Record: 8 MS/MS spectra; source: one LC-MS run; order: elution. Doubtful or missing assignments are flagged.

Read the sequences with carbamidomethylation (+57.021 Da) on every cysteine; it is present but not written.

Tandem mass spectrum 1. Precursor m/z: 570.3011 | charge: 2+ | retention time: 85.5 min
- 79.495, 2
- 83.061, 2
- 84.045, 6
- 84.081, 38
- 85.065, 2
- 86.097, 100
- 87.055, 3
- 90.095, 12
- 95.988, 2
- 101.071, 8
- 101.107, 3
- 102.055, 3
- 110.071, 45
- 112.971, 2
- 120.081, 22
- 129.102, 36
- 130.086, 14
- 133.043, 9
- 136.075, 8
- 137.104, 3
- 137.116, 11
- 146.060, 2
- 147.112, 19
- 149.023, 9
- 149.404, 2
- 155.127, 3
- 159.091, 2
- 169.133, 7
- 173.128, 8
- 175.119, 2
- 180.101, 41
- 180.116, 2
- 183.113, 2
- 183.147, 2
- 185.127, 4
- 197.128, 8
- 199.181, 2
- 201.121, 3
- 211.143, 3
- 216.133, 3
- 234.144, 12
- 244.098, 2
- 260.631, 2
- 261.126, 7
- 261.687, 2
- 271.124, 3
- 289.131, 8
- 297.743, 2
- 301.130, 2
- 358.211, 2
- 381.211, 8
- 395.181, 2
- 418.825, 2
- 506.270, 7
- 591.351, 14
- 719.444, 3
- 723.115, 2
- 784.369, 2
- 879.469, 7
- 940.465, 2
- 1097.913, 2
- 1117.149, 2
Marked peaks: 84.081 imm K-NH3 | 86.097 imm L/I | 101.107 imm K | 120.081 imm F | 129.102 y1-H2O | 130.086 y1-NH3 | 133.043 imm C(cam) | 147.112 y1 | 197.128 b2-CH4SO | 216.133 y2-H2O | 234.144 y2 | 261.126 b2 | 358.211 int(PIF) | 381.211 y3 | 591.351 y5 | 719.444 y6 | 879.469 y7
Candidate sequences:
  LM(+15.99)CKPIFSK (confident)
Molecular formula: C51H86N12O13S2 | Monoisotopic mass: 1138.5879 Da | Protein: Eukaryotic translation initiation factor 2 subunit 3 (EIF2S3, P41091)

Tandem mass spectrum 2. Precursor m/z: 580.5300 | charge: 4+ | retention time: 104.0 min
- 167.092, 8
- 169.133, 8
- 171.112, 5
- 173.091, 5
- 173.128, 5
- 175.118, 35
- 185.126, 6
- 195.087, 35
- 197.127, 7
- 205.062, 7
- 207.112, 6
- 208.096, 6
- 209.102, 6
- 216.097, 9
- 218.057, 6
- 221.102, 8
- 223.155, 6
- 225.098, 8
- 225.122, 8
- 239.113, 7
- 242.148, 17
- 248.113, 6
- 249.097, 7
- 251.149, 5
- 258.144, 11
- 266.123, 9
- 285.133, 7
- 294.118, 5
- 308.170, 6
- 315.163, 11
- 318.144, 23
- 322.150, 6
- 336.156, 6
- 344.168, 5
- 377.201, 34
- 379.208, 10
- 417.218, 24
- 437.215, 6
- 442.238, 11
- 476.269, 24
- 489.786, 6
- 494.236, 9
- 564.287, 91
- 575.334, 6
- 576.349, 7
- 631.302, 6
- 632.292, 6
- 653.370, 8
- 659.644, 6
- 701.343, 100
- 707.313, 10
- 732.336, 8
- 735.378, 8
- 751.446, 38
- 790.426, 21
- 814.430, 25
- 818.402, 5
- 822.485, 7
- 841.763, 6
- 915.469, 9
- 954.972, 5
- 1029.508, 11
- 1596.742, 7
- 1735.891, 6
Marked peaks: 167.092 int(HG-CO) | 171.112 int(GL) | 175.118 y1 | 195.087 int(HG) | 218.057 int(GC) | 221.102 int(HT-H2O) | 223.155 int(LH-CO) | 225.122 b2-NH3 | 239.113 int(HT) | 242.148 b2 | 251.149 int(LH) | 266.123 int(QH) | 285.133 int(HF) | 308.170 int(HGL) | 344.168 b10+++ | 377.201 y9+++ | 379.208 b3 | 417.218 y3 | 437.215 int(HGLE) | 564.287 y4 | 701.343 y5 | 735.378 b7 | 814.430 y6 | 915.469 y7
Candidate sequences:
  LQHGLEGHTGCVN(+0.98)TLHFNQR (leaning)
  LQHGLEGHTGCVNTLHFNQR via the M+1 peak (doubtful)
A deamidated peptide is hard to tell from a heavier isotope of the unmodified one.
Protein: DDB1- and CUL4-associated factor 8 (DCAF8, Q5TAQ9)

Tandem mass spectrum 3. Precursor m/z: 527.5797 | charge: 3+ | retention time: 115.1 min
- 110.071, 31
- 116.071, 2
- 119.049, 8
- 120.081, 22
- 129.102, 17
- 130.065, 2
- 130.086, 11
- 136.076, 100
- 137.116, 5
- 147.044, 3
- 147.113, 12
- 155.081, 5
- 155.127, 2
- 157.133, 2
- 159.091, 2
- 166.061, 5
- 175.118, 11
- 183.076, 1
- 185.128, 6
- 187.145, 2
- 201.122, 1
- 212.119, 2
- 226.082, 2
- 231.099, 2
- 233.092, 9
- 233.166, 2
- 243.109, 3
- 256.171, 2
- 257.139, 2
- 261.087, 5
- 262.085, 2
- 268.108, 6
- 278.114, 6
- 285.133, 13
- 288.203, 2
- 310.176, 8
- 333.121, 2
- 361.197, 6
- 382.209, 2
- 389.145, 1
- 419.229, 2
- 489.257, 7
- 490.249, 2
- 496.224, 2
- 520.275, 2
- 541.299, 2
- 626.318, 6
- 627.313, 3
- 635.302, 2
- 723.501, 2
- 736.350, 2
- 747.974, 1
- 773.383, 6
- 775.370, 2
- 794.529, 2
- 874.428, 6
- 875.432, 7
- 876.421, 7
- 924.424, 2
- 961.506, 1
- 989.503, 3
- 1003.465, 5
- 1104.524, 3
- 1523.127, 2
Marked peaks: 110.071 imm H | 120.081 imm F | 136.076 imm Y | 159.091 imm W | 175.118 y1 | 231.099 int(TQ(+0.98)) | 243.109 int(NQ) | 257.139 int(FH-CO) | 261.087 b2-NH3 | 278.114 b2 | 285.133 int(FH) | 361.197 y2 | 389.145 b3-NH3 | 489.257 y3 | 626.318 y4 | 773.383 y5 | 874.428 y6 | 1003.465 y7 | 1104.524 y8
Candidate sequences:
  YNQATQ(+0.98)TFHQWR (confident)
Molecular formula: C71H97N21O21 | Monoisotopic mass: 1579.7168 Da | Protein: Protein enabled homolog (ENAH, Q8N8S7)

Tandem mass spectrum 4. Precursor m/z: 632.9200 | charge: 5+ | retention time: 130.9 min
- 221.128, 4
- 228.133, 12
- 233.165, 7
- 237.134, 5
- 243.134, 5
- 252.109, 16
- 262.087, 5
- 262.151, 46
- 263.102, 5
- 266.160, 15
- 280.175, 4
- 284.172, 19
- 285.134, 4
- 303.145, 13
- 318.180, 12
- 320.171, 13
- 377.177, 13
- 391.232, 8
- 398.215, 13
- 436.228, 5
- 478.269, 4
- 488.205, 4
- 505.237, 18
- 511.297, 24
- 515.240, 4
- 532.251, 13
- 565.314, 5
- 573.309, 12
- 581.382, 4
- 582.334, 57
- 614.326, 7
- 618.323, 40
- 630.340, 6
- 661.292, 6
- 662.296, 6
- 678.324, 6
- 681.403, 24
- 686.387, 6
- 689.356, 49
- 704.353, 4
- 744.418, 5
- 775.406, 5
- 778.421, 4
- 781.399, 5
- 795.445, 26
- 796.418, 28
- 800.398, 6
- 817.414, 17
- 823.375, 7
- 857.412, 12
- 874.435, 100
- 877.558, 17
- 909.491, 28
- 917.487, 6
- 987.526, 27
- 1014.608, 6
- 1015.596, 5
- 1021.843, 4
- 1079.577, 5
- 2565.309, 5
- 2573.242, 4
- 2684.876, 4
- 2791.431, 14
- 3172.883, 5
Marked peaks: 266.160 y2-H2O | 284.172 y2 | 303.145 b2-NH3 | 320.171 b2 | 398.215 y3 | 436.228 int(ALNH) | 511.297 y4 | 532.251 b4 | 582.334 y5 | 661.292 b5 | 662.296 b5 13C | 681.403 y6 | 778.421 y7-NH3 | 795.445 y7
Candidate sequences:
  YRPDEQPSLRPHHDSSTFTLNVALNHK via the M+1 peak (fairly confident)
Molecular formula: C138H211N43O43 | Monoisotopic mass: 3158.5646 Da | Protein: Multifunctional procollagen lysine hydroxylase and glycosyltransferase LH3 (PLOD3, O60568)
Likely co-fragmented peptide: KLM(+15.99)HQAALLGQALQDSR/3 at m/z 632.67, with 262.151 y2 | 377.177 y3 | 505.237 y4 | 618.323 y5 | 689.356 y6 | 817.414 y7 | 874.435 y8 | 909.491 b8 | 987.526 y9

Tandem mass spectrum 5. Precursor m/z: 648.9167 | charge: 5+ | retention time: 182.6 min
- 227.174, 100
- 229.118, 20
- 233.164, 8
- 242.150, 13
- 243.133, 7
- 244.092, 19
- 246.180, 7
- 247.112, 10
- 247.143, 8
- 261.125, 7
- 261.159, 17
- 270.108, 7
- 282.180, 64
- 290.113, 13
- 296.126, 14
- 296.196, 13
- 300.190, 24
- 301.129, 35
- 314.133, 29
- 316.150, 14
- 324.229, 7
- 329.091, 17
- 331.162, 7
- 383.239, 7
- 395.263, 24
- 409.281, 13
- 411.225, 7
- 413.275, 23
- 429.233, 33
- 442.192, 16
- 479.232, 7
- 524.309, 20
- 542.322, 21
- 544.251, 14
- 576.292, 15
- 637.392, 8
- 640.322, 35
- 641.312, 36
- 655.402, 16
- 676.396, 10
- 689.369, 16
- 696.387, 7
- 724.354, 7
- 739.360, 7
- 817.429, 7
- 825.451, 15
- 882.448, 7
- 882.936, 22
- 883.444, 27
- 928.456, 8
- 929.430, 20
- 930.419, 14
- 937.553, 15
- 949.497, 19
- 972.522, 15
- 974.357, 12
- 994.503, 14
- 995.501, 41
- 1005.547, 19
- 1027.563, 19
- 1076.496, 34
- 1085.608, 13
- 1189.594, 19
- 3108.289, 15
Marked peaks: 227.174 b2 | 246.180 y2 | 383.239 y3 | 409.281 b4-H2O | 637.392 b6-H2O | 640.322 y5 | 655.402 b6 | 882.936 y14++ | 883.444 y14++ 13C | 928.456 y7
Candidate sequences:
  ILLSVEPTDQGCYPLN(+0.98)NHLFCKPCHVK (tentative)
  ILLSVEPTDQGCYPLNN(+0.98)HLFCKPCHVK (doubtful)
  ILLSVEPTDQ(+0.98)GCYPLNNHLFCKPCHVK (doubtful)
The doubt is over which residue is modified.
Protein: Filamin-binding LIM protein 1 (FBLIM1, Q8WUP2)

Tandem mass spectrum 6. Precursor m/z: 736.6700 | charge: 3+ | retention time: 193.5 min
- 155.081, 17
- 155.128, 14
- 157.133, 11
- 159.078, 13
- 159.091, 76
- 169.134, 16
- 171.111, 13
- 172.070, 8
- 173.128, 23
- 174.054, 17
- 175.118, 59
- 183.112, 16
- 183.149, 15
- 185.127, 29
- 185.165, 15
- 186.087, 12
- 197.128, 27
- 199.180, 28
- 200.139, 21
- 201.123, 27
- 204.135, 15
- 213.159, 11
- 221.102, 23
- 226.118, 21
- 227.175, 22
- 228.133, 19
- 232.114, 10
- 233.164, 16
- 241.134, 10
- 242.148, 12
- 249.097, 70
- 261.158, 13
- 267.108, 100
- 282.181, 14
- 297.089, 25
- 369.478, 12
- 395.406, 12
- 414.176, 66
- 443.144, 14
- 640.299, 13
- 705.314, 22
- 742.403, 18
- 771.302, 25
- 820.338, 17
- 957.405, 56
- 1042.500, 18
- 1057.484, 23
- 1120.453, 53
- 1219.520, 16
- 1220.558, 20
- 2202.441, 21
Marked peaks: 159.091 imm W | 175.118 y1 | 186.087 int(GQ) | 200.139 int(QV-CO) | 228.133 int(QV) | 233.164 int(FI-CO) | 249.097 b2-H2O | 261.158 int(FI) | 267.108 b2 | 414.176 b3 | 705.314 y6 | 820.338 y7 | 957.405 y8 | 1120.453 y9 | 1219.520 y10
Candidate sequences:
  EHFIFWQVYHDSEEGQR via the M+1 peak (fairly confident)
Molecular formula: C101H135N27O30 | Monoisotopic mass: 2205.9868 Da | Protein: UBX domain-containing protein 7 (UBXN7, O94888)

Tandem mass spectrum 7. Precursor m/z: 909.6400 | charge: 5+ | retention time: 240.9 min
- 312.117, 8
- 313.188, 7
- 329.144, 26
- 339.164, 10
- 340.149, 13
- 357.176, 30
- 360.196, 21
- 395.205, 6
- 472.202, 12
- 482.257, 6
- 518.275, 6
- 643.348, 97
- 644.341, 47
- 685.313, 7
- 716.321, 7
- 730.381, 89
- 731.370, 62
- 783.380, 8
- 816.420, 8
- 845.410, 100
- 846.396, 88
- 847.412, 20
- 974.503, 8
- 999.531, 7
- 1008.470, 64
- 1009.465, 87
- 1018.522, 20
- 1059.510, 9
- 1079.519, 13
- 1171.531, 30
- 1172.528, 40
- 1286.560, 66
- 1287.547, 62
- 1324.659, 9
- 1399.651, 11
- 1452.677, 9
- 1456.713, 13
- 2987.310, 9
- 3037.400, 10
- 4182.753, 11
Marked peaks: 313.188 int(QIA) | 329.144 int(AQE) | 357.176 y7-NH3++ | 360.196 y3 | 395.205 b3 | 472.202 int(NELD) | 643.348 y6 | 730.381 y7 | 845.410 y8 | 1008.470 y9 | 1009.465 y9 13C | 1171.531 y10 | 1172.528 y10 13C | 1286.560 y11 | 1399.651 y12
Candidate sequences:
  KHEAFESDLAAHQDRVEQIAAIAQELNELDYYDSPSVNAR via the M+1 peak (tentative)

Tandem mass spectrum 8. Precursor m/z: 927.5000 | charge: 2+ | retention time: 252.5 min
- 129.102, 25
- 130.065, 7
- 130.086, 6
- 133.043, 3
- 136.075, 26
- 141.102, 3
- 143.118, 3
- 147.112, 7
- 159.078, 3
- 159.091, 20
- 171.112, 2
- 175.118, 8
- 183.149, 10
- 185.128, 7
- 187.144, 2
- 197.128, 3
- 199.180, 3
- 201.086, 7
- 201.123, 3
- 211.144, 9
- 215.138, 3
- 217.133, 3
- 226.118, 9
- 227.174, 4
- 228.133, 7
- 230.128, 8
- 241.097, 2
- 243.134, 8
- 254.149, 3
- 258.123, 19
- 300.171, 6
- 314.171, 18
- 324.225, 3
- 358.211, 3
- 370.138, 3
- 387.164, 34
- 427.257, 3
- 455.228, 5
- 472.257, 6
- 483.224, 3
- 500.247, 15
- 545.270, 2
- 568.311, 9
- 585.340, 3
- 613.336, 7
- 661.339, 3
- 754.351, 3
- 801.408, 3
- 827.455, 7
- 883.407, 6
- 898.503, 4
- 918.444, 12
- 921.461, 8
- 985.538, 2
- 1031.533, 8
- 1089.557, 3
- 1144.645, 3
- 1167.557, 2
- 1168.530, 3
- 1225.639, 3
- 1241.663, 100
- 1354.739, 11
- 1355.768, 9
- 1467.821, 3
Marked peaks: 133.043 imm C(cam) | 159.091 imm W | 175.118 y1 | 183.149 int(LP-CO) | 199.180 int(LL-CO) | 201.086 int(AE) | 211.144 int(LP) | 215.138 int(EL-CO) | 227.174 int(LL) | 228.133 int(QV) | 230.128 a2 | 243.134 int(EL) | 258.123 b2 | 314.171 int(AEL) | 324.225 int(LLP) | 387.164 b3 | 472.257 a4 | 500.247 b4 | 585.340 a5 | 613.336 b5 | 661.339 y5 | 918.444 y7 | 1031.533 y8 | 1241.663 y10 | 1354.739 y11 | 1467.821 y12
Candidate sequences:
  WAELLPLLQ(+0.98)QCQVVR (tentative)
  WAELLPLLQQ(+0.98)CQVVR (tentative)
The doubt is over which residue is modified.
Protein: Ribonuclease inhibitor (RNH1, P13489)

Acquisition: The sample originates from Homo sapiens. Recorded for this sample: material: eutopic endometrial stromal cells; clinical group: control (no endometriosis); method: SILAC spike-in standard, Q Exactive LC-MS/MS. The sample was digested using trypsin. Precursor fragmentation: HCD.